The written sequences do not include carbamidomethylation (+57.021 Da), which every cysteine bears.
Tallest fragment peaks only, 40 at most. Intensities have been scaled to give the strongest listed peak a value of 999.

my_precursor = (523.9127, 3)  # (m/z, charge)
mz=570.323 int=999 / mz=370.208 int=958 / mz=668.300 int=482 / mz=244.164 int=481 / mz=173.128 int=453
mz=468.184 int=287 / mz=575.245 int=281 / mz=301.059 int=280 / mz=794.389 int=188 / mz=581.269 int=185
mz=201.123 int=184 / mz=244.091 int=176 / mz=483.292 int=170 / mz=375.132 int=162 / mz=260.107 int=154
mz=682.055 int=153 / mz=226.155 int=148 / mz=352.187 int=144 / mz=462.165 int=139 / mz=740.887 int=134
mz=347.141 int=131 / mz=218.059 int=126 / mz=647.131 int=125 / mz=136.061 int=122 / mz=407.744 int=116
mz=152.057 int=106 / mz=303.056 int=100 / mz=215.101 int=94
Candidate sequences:
1) ISMQDVDLSLGS[+79.9663]PK 90%
Protein match: Neuroblast differentiation-associated protein AHNAK (AHNAK, Q09666); Location: 500-513; Order not fixed by the main ion series: I1-S2, M3-D5, V6-L8, G11-S12, P13-K14
Peak identities:
244.16	y2
468.18	y4
581.27	y5
668.30	y6
201.12	b2
575.25	b5
226.16	y2-H2O
370.21	y4-H3PO4
483.29	y5-H3PO4
570.32	y6-H3PO4
173.13	a2
215.10	internal DV
244.09	internal QD
260.11	internal MQ
375.13	internal MQD
462.17	internal SMQD

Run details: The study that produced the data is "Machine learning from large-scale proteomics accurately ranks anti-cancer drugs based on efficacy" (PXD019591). The sample was sourced from Homo sapiens. The sample: material: cancer cell line. Peptides were produced with trypsin as the protease. Instrument for these spectra: Q Exactive Plus.